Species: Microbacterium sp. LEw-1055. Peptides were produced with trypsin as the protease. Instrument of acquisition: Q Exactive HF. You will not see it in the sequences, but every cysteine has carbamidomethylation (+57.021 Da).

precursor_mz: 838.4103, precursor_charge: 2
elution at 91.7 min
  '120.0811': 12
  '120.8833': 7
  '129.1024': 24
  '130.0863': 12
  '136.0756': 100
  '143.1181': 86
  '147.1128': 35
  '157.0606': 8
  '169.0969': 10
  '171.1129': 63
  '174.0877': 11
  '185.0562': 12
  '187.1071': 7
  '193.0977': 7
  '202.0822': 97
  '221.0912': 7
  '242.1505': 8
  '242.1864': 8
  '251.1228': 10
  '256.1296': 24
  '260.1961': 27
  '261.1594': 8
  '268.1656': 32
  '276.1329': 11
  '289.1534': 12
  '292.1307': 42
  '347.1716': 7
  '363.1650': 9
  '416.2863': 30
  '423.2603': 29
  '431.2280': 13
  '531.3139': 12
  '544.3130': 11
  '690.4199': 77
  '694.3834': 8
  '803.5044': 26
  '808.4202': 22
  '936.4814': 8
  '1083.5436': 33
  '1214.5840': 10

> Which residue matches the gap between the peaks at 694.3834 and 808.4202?
Observed difference: 114.0368. Matching residue: asparagine (N). Residue mass: 114.0429.

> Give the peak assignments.
147.1128 -> y1 +K; 260.1961 -> y2 +L; 416.2863 -> y4 +GV; 531.3139 -> y5 +D; 694.3834 -> y6 +Y; 808.4202 -> y7 +N; 936.4814 -> y8 +Q; 1083.5436 -> y9 +F; 1214.5840 -> y10 +M; 171.1129 -> b2 +AV; 242.1505 -> b3 +A; 129.1024 -> y1-H2O; 130.0863 -> y1-NH3; 242.1864 -> y2-H2O; 143.1181 -> a2; 193.0977 -> int. GY-CO; 221.0912 -> int. GY; 276.1329 -> int. FQ; 292.1307 -> int. AGY; 120.0811 -> Imm-F; 136.0756 -> Imm-Y

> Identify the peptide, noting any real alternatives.
* AVAGYMFQNYDGVLK [0.99]

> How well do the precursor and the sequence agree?
With a calculated m/z of 838.4111, the error comes to -0.9 ppm.

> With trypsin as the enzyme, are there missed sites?
Zero missed sites.

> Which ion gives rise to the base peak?
The peak at m/z 136.0756 comes from Imm-Y, that is, the immonium ion of tyrosine.

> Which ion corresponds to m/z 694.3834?
What appears at m/z 694.3834 is y6, namely the last 6 residues (YDGVLK), charge 1+.